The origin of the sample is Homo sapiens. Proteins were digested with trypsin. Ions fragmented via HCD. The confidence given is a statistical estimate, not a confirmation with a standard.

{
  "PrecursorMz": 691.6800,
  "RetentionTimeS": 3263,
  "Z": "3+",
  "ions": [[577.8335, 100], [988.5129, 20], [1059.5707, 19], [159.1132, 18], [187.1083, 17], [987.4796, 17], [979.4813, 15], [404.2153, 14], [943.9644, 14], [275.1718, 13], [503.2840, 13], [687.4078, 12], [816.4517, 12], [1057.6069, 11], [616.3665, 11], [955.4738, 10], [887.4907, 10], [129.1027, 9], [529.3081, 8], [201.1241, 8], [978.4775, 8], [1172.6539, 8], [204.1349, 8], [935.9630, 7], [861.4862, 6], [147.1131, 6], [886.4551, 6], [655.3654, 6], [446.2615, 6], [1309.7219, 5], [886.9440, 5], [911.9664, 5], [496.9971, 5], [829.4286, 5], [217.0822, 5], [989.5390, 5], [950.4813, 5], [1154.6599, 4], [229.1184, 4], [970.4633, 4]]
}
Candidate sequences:
- VSDDTVM[Oxidation]HLATAEALVEAGK	very high, 99%
Chemical formula: C87H145N23O33S | Precursor error: +4.1 ppm | Explained intensity: 53% | Backbone bonds with an ion: 15 of 19 | Protein: ADP-ribosylhydrolase ARH1 (ADPRH, P54922) | Protein positions: 53-72 | Neutral mass: 2072.018 Da
Peak labels: 129.1027 y1-H2O, 147.1131 y1, 159.1132 a2, 187.1083 b2, 201.1241 internal TV, 204.1349 y2, 217.0822 internal DT, 229.1184 internal VE, 275.1718 y3, 404.2153 y4, 503.2840 y5, 616.3665 y6, 655.3654 y13 2+, 687.4078 y7, 816.4517 y8, 886.4551 y17 2+, 887.4907 y9, 911.9664 y18-CH4SO 2+, 943.9644 y18 2+, 978.4775 y19-H2O 2+, 987.4796 y19 2+, 1059.5707 y11, 1172.6539 y12, 1309.7219 y13